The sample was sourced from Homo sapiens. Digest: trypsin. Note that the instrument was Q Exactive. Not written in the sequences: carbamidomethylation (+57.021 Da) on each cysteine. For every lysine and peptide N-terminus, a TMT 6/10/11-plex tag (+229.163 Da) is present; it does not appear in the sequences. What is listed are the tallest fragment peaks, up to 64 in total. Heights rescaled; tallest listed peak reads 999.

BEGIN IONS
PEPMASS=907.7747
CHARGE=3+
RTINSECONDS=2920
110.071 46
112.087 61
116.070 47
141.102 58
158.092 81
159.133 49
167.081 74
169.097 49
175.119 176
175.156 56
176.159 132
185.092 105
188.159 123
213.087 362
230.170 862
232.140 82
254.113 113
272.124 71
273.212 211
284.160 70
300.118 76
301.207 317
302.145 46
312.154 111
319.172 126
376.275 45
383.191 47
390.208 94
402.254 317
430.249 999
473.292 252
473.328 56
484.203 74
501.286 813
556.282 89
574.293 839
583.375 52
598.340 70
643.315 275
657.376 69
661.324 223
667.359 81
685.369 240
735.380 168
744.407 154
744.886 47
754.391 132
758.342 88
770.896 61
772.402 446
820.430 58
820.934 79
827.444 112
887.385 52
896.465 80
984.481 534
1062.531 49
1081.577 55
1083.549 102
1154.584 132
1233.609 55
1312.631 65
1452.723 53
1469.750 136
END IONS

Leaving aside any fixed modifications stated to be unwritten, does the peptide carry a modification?
Yes, the peptide has phosphorylation on S17.

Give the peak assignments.
m/z 175.119: y1 +R
m/z 232.140: y2 +G
m/z 319.172: y3 +S
m/z 390.208: y4 +A
m/z 574.293: y6 +PS
m/z 301.207: b1 +A
m/z 430.249: b2 +E
m/z 501.286: b3 +A
m/z 598.340: b4 +P
m/z 685.369: b5 +S
m/z 772.402: b6 +S
m/z 984.481: b8 +PD
m/z 1083.549: b9 +V
m/z 1154.584: b10 +A
m/z 158.092: y1-NH3
m/z 302.145: y3-NH3
m/z 556.282: y6-H2O
m/z 643.315: y7-H3PO4
m/z 758.342: y8-H3PO4
m/z 887.385: y9-H3PO4
m/z 1469.750: y13-H3PO4
m/z 735.380: y13-H3PO4++
m/z 770.896: y14-H3PO4++
m/z 820.430: y15-H3PO4++
m/z 667.359: b5-H2O
m/z 754.391: b6-H2O
m/z 273.212: a1
m/z 402.254: a2
m/z 473.292: a3
m/z 657.376: a5
m/z 744.407: a6
m/z 141.102: int AP-CO
m/z 167.081: int PS-H2O
m/z 169.097: int AP
m/z 185.092: int PS
m/z 213.087: int PD
m/z 254.113: int PSS-H2O
m/z 272.124: int PSS
m/z 300.118: int SPD
m/z 312.154: int PDV
m/z 383.191: int PDVA
m/z 484.203: int PSSPD
m/z 583.375: int PAGK
m/z 827.444: int PAGKED
m/z 112.087: immonium R-NH3
m/z 230.170: intact tag
m/z 820.934: y15-H3PO4++ M+1

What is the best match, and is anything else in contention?
AEAPSSPDVAPAGKEDS(+79.97)PSASGR, 99%

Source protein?
PHD and RING finger domain-containing protein 1 (PHRF1, Q9P1Y6), residues 1355 to 1377.